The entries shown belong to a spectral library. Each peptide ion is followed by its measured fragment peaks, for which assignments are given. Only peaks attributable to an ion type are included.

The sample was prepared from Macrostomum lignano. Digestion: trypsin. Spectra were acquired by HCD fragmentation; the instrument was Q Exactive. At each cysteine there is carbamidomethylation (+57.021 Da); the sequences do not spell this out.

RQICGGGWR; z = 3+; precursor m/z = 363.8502
101.0713/33 Imm-Q
112.0872/18 Imm-R-NH3
115.0504/7 internal GG
133.0430/80 Imm-C(cam)
157.1084/18 y1-H2O+
158.0923/18 y1-NH3+
159.0915/37 Imm-W
175.1189/71 y1+
216.1129/7 internal GW-CO
244.1078/11 internal GW
257.1717/21 a2+
268.1402/8 b2-NH3+
285.1666/100 b2+
344.1713/8 y2-NH3+
361.1983/13 y2+
370.2557/61 a3+
398.2506/50 b3+
418.2193/16 y3+
475.2408/25 y4+
515.2354/8 y5-NH3+
532.2623/84 y5+
675.2662/7 y6-NH3+
692.2927/19 y6+
ID confidence: 99%

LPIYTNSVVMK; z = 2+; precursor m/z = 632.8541
104.0534/5 Imm-M
129.1025/16 y1-H2O+
130.0865/8 y1-NH3+
136.0759/19 Imm-Y
147.1129/18 y1+
183.1494/100 a2+
211.1444/60 b2+
278.1532/17 y2+
286.1761/2 internal SVV
301.1512/2 internal NSV
324.2286/7 b3+
374.2073/9 internal PIY
377.2224/16 y3+
402.1997/3 internal TNSV
476.2894/2 y4+
487.2911/2 b4+
563.3233/5 y5+
567.3048/2 y10-H2O++
576.3107/13 y10++
677.3645/6 y6+
771.4079/2 b7-H2O+
778.4139/19 y7+
789.4132/4 b7+
923.4606/2 y8-H2O+
941.4778/51 y8+
1054.5608/17 y9+
1151.6088/5 y10+
ID confidence: 99%